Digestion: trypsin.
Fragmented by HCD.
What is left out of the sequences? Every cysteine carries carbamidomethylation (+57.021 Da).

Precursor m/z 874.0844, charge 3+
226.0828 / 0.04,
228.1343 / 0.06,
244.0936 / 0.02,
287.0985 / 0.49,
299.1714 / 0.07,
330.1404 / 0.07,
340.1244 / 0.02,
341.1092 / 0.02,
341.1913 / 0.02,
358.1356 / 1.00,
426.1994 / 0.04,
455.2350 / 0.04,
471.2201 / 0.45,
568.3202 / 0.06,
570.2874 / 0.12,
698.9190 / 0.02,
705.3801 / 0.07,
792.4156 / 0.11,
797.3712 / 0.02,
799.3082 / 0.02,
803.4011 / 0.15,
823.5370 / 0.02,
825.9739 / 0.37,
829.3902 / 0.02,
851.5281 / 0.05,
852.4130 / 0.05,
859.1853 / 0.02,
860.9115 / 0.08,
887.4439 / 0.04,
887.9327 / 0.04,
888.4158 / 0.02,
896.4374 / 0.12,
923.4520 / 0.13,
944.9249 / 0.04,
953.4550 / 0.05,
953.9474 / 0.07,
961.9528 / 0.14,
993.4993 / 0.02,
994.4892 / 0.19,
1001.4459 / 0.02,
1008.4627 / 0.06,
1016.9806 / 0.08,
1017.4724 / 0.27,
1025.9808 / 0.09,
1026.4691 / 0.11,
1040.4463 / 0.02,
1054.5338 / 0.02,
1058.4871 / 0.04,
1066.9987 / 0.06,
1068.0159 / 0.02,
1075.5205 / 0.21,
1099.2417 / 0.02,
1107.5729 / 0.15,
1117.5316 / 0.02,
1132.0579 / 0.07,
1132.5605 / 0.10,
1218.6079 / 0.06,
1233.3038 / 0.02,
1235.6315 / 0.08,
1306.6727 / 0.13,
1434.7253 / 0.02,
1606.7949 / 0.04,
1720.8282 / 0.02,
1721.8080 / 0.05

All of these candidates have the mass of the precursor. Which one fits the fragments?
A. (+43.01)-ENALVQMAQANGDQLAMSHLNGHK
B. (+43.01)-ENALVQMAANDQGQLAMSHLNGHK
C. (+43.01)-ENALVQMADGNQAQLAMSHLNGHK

Chosen: C ((+43.01)-ENALVQMADGNQAQLAMSHLNGHK).

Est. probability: 0.99
Peak identities:
int. VQ: 228.1343
int. ADG: 244.0936
b2: 287.0985
int. NAL: 299.1714
a3: 330.1404
b3-H2O: 340.1244
b3-NH3: 341.1092
y3: 341.1913
b3: 358.1356
y4: 455.2350
b4: 471.2201
y5: 568.3202
b5: 570.2874
y6: 705.3801
y7: 792.4156
y15²⁺: 803.4011
b7: 829.3902
y16²⁺: 860.9115
y17²⁺: 896.4374
y8: 923.4520
y18²⁺: 961.9528
y9: 994.4892
y19-H2O²⁺: 1016.9806
y19-NH3²⁺: 1017.4724
y19²⁺: 1025.9808
y20-NH3²⁺: 1066.9987
y20²⁺: 1075.5205
y10: 1107.5729
y21²⁺: 1132.0579
y21²⁺ isotope: 1132.5605
y11-NH3: 1218.6079
y11: 1235.6315
y12: 1306.6727
y13: 1434.7253
y16: 1720.8282